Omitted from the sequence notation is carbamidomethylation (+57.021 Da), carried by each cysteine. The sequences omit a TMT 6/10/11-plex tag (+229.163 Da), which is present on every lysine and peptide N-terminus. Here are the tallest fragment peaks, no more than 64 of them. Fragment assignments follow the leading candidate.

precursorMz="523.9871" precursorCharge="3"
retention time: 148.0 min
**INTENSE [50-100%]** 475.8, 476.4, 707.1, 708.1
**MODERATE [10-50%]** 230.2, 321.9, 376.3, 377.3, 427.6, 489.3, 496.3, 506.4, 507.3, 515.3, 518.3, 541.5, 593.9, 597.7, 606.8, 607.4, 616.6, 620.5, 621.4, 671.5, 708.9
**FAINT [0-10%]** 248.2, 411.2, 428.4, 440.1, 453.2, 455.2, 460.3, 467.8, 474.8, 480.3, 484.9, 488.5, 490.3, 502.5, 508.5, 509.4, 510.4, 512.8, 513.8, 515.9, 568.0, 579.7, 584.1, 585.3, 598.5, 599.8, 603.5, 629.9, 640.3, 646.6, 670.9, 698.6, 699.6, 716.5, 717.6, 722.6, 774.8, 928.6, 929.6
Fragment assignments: 376.3: y1 +K | 489.3: y2 +L | 620.5: y3 +M | 427.6: y5(2+) +PD[Cation:Na] | 603.5: b3 +FLI | 716.5: b4 +L | 475.8: b6(2+) +PD[Cation:Na] | 597.7: y8(2+) or b8(2+) | 518.3: precursor-18(3+) | 621.4: y3 M+1
Assignment: FLILPDMLK with a sodium ion in place of a proton (+21.982 Da) (unlocalised), 90%
Neutral mass: 1568.939 Da

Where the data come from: Sampled organism(s): Homo sapiens. The protease here was trypsin. The mass spectrometer used was Orbitrap Fusion Lumos, with CID as the fragmentation method. Expect fragment mass errors of up to 0.5 m/z.